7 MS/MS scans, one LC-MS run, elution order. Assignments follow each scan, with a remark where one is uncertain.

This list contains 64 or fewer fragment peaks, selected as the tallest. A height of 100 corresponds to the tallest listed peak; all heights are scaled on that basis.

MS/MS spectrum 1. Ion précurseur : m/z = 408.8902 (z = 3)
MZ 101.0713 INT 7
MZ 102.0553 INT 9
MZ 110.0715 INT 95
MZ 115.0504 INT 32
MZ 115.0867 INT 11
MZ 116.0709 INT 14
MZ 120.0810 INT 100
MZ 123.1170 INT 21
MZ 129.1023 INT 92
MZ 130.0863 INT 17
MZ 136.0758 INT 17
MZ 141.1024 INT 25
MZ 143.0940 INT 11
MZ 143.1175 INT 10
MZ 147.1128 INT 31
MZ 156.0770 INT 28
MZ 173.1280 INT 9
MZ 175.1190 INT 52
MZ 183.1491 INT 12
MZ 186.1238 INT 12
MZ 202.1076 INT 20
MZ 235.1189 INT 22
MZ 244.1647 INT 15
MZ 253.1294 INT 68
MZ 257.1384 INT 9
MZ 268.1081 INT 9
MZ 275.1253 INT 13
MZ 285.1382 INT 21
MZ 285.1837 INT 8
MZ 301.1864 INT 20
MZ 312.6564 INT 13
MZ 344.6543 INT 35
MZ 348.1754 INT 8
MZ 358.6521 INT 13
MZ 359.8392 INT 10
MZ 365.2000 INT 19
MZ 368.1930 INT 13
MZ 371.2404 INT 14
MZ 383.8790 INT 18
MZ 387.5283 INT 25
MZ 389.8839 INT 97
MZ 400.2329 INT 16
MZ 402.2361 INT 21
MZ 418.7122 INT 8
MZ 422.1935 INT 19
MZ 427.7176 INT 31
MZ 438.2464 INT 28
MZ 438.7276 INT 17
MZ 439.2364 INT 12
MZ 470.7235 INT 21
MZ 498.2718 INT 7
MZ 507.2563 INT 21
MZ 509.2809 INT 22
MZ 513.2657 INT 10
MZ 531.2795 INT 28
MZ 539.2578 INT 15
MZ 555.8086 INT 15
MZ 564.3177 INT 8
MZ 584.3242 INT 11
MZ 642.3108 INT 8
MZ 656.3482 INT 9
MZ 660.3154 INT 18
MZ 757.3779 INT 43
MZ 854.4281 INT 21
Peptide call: K(gg)KPPEETGPK
Probability correct: 70%
Not ruled out: KK(gg)PPEETGPK (prob. 25%)
Same sequence; the site is what is uncertain.
Identified fragments, assuming the first:
  147.1128 y(1) +K
  244.1647 y(2) +P
  301.1864 y(3) +G
  402.2361 y(4) +T
  531.2795 y(5) +E
  660.3154 y(6) +E
  757.3779 y(7) +P
  253.1294 y(7)^3
  854.4281 y(8) +P
  427.7176 y(8)^2
  371.2404 b(2) +K(gg)K
  186.1238 b(2)^2
  129.1023 y(1)-H2O
  130.0863 y(1)-NH3
  513.2657 y(5)-H2O
  257.1384 y(5)-H2O^2
  642.3108 y(6)-H2O
  418.7122 y(8)-H2O^2
  102.0553 imm(E)

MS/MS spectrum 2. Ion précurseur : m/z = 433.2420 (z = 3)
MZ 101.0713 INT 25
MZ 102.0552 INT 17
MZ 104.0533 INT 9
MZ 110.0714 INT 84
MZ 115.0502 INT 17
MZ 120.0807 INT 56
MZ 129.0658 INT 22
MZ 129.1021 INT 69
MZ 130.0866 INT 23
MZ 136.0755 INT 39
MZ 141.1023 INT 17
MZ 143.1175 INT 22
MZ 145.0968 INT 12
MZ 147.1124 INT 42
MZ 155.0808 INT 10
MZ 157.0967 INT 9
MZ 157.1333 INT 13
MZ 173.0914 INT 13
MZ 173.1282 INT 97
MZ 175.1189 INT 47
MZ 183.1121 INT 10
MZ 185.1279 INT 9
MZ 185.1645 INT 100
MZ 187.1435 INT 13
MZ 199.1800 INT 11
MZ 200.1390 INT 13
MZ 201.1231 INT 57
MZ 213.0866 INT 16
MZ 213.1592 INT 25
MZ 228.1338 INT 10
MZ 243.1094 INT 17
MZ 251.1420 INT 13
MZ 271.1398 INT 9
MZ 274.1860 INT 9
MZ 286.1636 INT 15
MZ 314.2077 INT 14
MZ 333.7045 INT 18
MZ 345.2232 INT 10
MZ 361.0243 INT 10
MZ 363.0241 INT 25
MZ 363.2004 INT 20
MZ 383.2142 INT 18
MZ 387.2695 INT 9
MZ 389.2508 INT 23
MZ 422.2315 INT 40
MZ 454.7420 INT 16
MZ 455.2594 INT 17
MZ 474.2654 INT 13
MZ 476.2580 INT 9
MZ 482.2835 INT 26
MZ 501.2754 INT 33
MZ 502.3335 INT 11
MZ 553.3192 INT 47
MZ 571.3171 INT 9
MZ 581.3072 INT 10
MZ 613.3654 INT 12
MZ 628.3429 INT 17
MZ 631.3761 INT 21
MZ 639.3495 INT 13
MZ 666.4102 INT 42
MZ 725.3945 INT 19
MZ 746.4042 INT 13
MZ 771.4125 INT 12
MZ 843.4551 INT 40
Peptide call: LVGANPDEIK(gg)K
Probability correct: 99%
Identified fragments:
  147.1124 y(1) +K
  389.2508 y(2) +K(gg)
  502.3335 y(3) +I
  631.3761 y(4) +E
  746.4042 y(5) +D
  843.4551 y(6) +P
  422.2315 y(6)^2
  213.1592 b(2) +LV
  455.2594 b(5) +GAN
  129.1021 y(1)-H2O
  130.0866 y(1)-NH3
  613.3654 y(4)-H2O
  185.1645 a(2)
  228.1338 int VGA
  243.1094 int GAN
  102.0552 imm(E)

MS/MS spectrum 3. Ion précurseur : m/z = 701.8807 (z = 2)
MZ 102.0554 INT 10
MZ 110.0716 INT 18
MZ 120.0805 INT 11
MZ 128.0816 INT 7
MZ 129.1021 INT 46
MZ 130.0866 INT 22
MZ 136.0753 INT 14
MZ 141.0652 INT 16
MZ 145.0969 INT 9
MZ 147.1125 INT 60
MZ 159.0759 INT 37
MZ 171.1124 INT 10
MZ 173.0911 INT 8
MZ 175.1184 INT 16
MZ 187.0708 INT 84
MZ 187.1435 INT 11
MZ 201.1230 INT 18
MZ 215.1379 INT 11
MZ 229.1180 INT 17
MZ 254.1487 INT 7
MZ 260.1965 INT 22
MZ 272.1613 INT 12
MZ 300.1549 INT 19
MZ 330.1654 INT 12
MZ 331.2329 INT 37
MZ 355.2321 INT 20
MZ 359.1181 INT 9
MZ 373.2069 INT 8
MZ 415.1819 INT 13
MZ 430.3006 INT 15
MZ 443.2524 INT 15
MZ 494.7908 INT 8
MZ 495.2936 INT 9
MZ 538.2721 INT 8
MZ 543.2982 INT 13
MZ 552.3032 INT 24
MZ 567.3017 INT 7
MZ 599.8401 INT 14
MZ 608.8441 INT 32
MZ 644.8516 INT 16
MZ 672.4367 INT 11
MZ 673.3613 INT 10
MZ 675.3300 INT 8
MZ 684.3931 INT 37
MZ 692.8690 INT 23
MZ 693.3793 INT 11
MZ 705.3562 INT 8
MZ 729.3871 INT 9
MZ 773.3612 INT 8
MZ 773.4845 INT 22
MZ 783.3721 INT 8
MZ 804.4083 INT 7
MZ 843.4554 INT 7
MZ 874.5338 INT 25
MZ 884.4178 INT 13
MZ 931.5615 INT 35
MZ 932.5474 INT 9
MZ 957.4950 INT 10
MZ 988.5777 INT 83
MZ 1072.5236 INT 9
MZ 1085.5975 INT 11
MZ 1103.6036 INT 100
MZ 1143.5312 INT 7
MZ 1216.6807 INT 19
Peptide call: GEIDGGTTK(gg)VAIK
Probability correct: 99%
Identified fragments:
  147.1125 y(1) +K
  260.1965 y(2) +I
  331.2329 y(3) +A
  430.3006 y(4) +V
  672.4367 y(5) +K(gg)
  773.4845 y(6) +T
  874.5338 y(7) +T
  931.5615 y(8) +G
  988.5777 y(9) +G
  494.7908 y(9)^2
  1103.6036 y(10) +D
  552.3032 y(10)^2
  1216.6807 y(11) +I
  608.8441 y(11)^2
  673.3613 y(12)^2 +E
  187.0708 b(2) +GE
  300.1549 b(3) +I
  415.1819 b(4) +D
  1072.5236 b(10)
  129.1021 y(1)-H2O
  130.0866 y(1)-NH3
  1085.5975 y(10)-H2O
  543.2982 y(10)-H2O^2
  599.8401 y(11)-H2O^2
  159.0759 a(2)
  272.1613 a(3)
  692.8690 prec-H2O^2
  171.1124 int VA
  201.1230 int ID-CO
  229.1180 int ID
  102.0554 imm(E)
  495.2936 y(9)^2 iso1

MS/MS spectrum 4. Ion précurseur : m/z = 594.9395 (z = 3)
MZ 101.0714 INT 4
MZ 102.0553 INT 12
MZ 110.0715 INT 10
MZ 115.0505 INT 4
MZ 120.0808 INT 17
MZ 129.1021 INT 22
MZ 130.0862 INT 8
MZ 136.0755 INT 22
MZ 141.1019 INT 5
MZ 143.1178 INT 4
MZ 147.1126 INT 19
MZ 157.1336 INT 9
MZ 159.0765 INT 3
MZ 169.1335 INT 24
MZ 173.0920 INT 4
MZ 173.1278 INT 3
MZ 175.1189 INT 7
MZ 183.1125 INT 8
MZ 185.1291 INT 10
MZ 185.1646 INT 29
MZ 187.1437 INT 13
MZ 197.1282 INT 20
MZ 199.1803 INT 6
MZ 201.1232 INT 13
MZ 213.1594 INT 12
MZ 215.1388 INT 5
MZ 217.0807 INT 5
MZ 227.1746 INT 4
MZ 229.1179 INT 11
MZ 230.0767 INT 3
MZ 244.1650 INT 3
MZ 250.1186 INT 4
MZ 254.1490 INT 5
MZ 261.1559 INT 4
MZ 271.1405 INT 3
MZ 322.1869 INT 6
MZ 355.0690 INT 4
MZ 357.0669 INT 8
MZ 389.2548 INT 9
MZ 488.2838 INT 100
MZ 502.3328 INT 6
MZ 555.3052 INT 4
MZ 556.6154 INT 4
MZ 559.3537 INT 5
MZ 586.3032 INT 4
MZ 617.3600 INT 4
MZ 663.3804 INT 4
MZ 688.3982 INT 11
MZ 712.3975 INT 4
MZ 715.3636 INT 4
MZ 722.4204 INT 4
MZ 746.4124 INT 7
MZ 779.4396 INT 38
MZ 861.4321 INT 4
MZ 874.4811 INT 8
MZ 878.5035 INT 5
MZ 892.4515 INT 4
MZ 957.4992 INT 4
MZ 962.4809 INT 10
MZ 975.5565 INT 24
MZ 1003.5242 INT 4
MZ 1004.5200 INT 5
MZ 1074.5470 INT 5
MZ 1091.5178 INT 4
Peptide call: LDADNYETDEDLK(gg)K
Probability correct: 99%
Identified fragments:
  147.1126 y(1) +K
  389.2548 y(2) +K(gg)
  502.3328 y(3) +L
  617.3600 y(4) +D
  746.4124 y(5) +E
  861.4321 y(6) +D
  962.4809 y(7) +T
  1091.5178 y(8) +E
  229.1179 b(2) +LD
  129.1021 y(1)-H2O
  130.0862 y(1)-NH3
  201.1232 a(2)
  102.0553 imm(E)
  136.0755 imm(Y)

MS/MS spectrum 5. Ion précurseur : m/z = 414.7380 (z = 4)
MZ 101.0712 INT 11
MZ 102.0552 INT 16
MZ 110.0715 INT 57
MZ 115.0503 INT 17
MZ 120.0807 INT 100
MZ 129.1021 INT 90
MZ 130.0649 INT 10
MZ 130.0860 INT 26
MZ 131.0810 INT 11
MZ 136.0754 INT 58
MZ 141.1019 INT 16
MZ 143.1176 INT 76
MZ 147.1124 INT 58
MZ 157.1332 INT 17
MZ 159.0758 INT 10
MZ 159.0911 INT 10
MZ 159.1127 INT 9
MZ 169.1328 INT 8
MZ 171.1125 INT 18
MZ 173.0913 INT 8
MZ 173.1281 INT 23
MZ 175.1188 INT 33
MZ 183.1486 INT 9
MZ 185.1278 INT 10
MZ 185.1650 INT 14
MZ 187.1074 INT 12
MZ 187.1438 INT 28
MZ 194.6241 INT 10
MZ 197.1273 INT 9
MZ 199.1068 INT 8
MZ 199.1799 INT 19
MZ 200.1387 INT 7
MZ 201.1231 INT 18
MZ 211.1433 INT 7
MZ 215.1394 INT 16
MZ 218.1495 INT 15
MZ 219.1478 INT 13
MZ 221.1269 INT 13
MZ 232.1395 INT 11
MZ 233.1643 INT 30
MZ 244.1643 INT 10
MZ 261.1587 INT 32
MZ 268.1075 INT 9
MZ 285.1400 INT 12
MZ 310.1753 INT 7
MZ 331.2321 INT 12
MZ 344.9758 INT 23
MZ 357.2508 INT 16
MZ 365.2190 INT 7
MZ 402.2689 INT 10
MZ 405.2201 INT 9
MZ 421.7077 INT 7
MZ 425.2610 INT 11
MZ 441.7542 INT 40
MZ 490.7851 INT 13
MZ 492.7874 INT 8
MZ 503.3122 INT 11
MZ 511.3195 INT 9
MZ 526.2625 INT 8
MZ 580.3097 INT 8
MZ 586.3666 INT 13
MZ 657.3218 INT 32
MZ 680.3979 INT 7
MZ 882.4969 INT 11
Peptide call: K(gg)SPVAKDVDVTALAK
Probability correct: 50%
Not ruled out: KSPVAK(gg)DVDVTALAK (prob. 40%)
Same sequence; the site is what is uncertain.
Identified fragments, assuming the first:
  147.1124 y(1) +K
  218.1495 y(2) +A
  331.2321 y(3) +L
  402.2689 y(4) +A
  503.3122 y(5) +T
  129.1021 y(1)-H2O
  130.0860 y(1)-NH3
  200.1387 y(2)-H2O
  201.1231 y(2)-NH3
  580.3097 b(5)-NH3

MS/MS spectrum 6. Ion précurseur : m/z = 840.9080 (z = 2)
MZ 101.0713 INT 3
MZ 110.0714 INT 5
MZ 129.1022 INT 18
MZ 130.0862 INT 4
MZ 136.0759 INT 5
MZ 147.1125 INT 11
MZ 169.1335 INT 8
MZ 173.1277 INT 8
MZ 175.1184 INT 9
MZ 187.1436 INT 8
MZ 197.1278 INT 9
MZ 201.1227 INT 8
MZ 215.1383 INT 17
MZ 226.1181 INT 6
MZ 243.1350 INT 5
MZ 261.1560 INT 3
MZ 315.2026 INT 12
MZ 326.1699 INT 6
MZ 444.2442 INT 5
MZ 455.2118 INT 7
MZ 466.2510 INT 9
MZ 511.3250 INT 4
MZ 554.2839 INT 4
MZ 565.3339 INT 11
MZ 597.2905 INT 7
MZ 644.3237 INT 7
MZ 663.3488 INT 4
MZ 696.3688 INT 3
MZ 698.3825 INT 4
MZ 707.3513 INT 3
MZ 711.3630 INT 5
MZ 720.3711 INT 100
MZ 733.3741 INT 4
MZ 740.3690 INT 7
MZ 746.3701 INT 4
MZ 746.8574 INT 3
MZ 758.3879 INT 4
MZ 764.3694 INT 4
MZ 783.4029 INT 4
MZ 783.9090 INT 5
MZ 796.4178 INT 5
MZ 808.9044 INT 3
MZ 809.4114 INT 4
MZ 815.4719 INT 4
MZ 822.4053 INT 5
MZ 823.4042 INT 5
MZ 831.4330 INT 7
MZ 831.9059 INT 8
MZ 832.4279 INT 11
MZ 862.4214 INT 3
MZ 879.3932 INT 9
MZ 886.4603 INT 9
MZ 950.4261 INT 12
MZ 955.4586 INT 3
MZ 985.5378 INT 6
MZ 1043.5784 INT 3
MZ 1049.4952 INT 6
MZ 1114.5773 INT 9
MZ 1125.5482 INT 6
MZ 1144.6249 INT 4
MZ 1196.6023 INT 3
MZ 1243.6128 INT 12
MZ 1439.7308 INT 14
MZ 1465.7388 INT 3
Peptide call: EYDETDLANIQK(gg)K
Probability correct: 90%
Identified fragments:
  147.1125 y(1) +K
  815.4719 y(6)
  1043.5784 y(8) +DL
  1144.6249 y(9) +T
  129.1022 y(1)-H2O
  130.0862 y(1)-NH3
  831.9059 prec-H2O^2
  101.0713 imm(Q)
  136.0759 imm(Y)

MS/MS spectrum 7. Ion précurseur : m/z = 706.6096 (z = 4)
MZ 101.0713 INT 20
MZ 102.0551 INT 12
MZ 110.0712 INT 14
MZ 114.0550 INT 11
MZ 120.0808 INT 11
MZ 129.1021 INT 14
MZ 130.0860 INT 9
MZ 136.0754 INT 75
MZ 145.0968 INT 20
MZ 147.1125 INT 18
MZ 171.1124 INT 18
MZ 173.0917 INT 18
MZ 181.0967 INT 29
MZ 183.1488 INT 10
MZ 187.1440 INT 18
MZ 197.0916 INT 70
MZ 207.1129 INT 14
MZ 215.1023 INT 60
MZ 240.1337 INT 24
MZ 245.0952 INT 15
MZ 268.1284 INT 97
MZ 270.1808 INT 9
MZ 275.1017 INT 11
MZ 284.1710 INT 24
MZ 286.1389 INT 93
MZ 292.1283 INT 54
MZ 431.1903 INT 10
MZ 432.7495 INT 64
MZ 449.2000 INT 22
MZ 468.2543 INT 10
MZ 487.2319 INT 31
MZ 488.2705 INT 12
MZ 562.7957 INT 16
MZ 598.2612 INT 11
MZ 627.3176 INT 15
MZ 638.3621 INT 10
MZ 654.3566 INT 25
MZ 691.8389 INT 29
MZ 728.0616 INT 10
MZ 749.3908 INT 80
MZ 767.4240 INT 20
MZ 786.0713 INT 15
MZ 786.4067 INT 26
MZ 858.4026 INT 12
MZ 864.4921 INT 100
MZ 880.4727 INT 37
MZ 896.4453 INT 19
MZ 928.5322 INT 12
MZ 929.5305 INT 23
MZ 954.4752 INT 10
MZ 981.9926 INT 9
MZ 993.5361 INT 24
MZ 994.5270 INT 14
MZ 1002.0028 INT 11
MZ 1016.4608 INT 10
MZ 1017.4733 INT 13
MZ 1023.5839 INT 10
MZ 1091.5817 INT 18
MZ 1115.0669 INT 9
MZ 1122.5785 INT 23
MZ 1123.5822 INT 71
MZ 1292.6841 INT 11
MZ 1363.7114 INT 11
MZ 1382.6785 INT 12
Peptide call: (ac)-MATAYQPMKPGK(gg)AGLEEPLEQIHK
Probability correct: 85%
Not ruled out: other (prob. 15%)
Identified fragments:
  147.1125 y(1) +K
  284.1710 y(2) +H
  654.3566 y(5) +EQI
  864.4921 y(7) +PL
  432.7495 y(7)^2
  993.5361 y(8) +E
  1122.5785 y(9) +E
  1292.6841 y(11) +GL
  1363.7114 y(12) +A
  880.4727 y(15)^2 +PGK(gg)
  245.0952 b(2) +(ac)-MA
  129.1021 y(1)-H2O
  130.0860 y(1)-NH3
  488.2705 y(8)-H2O^2
  468.2543 int PGK(gg)A
  638.3621 int PGK(gg)AGL
  101.0713 imm(Q)
  102.0551 imm(E)
  110.0712 imm(H)
  136.0754 imm(Y)

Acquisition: Taxon: Arabidopsis thaliana. Arabidopsis seedlings carrying inducible VND7-VP16-GR, vector control, and seiv6 or seiv9 suppressor mutants were treated with dexamethasone or DMSO for 6 h. Ubiquitinated peptides were enriched and profiled to see how VND7 induction changes ubiquitination and how seiv mutations disturb it. The sample: material: seedling; treatment: dexamethasone (DEX); dose: 10 uM; time: 6 h; medium: Murashige and Skoog medium; extract: ubiquitin remnant (K-ε-GG) peptide immunoprecipitation. enzyme=trypsin. MS instrument: Q Exactive Plus | fragmentation: HCD.